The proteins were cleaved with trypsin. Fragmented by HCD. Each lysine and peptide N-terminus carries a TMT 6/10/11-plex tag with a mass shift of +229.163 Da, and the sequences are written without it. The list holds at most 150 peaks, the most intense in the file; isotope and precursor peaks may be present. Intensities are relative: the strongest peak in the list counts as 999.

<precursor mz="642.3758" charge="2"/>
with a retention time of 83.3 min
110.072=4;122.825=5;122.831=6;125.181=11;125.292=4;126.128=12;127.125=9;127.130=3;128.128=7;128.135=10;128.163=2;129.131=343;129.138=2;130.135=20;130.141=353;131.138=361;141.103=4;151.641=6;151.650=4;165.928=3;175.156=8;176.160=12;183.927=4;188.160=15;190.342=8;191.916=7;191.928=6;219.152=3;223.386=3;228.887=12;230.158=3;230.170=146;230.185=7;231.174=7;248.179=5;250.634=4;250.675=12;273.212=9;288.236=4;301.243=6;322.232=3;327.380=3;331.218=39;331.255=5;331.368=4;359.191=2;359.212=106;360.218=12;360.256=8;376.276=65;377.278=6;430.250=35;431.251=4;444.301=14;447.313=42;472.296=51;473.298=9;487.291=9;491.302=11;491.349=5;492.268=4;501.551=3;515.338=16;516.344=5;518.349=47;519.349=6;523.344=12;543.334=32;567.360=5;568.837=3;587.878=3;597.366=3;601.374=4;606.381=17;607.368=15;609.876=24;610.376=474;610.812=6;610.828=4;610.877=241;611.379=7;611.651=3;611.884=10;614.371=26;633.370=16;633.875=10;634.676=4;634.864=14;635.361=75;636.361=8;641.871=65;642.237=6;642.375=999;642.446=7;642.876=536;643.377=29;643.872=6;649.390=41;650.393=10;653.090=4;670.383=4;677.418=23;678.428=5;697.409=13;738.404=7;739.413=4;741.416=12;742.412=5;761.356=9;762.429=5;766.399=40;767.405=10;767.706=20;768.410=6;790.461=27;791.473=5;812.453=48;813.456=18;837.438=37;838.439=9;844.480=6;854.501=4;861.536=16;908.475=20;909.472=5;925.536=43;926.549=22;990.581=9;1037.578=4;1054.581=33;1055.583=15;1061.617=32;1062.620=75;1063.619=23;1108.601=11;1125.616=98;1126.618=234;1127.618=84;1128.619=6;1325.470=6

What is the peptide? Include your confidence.
ELYMAAK, firm, 99%

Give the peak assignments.
126.128 → reporter ion
127.125 → reporter ion
127.130 → reporter ion
128.128 → reporter ion
128.135 → reporter ion
129.131 → reporter ion
129.138 → reporter ion
130.135 → reporter ion
130.141 → reporter ion
131.138 → reporter ion
230.170 → whole tag
231.174 → whole tag iso1
331.218 → a1
359.212 → b1
360.218 → b1 iso1
376.276 → y1
377.278 → y1 iso1
444.301 → a2
447.313 → y2
472.296 → b2
473.298 → b2 iso1
518.349 → y3
519.349 → y3 iso1
607.368 → a3
633.370 → p-H2O 2+
633.875 → p-H2O 2+ iso1
635.361 → b3
636.361 → b3 iso1
642.375 → p 2+
642.876 → p 2+ iso1
643.377 → p 2+ iso2
649.390 → y4
650.393 → y4 iso1
738.404 → a4
739.413 → a4 iso1
766.399 → b4
767.405 → b4 iso1
768.410 → b4 iso2
812.453 → y5
813.456 → y5 iso1
837.438 → b5
838.439 → b5 iso1
908.475 → b6
909.472 → b6 iso1
925.536 → y6

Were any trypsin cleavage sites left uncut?
Missed cleavages: none.

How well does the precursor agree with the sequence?
With a calculated m/z of 642.3753, the error comes to +0.7 ppm.

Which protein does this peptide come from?
Probable transcriptional regulatory protein BWR10_04660 (BWR10_04660, A0A2A5L6V8), residues 31 to 37.